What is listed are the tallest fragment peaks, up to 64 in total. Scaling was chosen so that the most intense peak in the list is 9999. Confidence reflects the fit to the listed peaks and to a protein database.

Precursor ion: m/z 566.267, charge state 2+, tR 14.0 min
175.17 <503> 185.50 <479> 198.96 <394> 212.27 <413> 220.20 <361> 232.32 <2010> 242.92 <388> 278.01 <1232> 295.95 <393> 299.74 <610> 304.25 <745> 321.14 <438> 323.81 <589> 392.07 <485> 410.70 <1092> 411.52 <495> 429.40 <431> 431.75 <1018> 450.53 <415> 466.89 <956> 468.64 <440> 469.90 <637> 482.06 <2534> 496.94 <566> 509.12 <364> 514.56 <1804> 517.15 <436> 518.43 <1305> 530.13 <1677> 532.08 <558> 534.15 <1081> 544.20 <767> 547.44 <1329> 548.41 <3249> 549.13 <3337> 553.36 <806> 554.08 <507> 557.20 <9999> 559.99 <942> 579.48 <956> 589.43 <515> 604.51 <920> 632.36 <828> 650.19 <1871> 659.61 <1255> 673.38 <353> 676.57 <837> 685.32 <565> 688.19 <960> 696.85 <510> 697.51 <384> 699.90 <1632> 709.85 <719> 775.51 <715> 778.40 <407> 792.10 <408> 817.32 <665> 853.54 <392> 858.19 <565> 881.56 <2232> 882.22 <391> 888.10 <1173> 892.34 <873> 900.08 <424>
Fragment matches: [(175.17, "y1"), (650.19, "y6"), (778.40, "y8"), (892.34, "y9"), (482.06, "b5"), (553.36, "b6"), (699.90, "b7"), (882.22, "b9-18"), (557.20, "p-18^2")]
Candidate: [Gln->pyro-Glu]-QQNGAAM[Oxidation]SLGR (prob. 99%)
Modified residues: cyclisation to pyroglutamate on the N-terminus and oxidation on M7
Theoretical neutral mass: 1130.5139 Da
Backbone bonds with an ion: 6 of 10
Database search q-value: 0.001
Source protein: Formate acetyltransferase (C8U37_10827, A0A2T5IKY9)
Position in protein: 257-267
Residues the ladder does not order: Q1-Q2, G4-A5, S8-G10

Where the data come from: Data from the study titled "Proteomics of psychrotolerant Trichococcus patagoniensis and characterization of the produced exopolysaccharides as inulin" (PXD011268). The material is from Trichococcus patagoniensis. Recorded for this sample: strain: DSM 18806T; material: cells; treatment: growth at 0 °C; extract: French press lysate, in-gel tryptic digest; fraction: gel slice b. The proteins were cleaved with trypsin. MS/MS on LTQ Orbitrap, fragmentation by CID. Fragment m/z values are accurate only to about 0.5.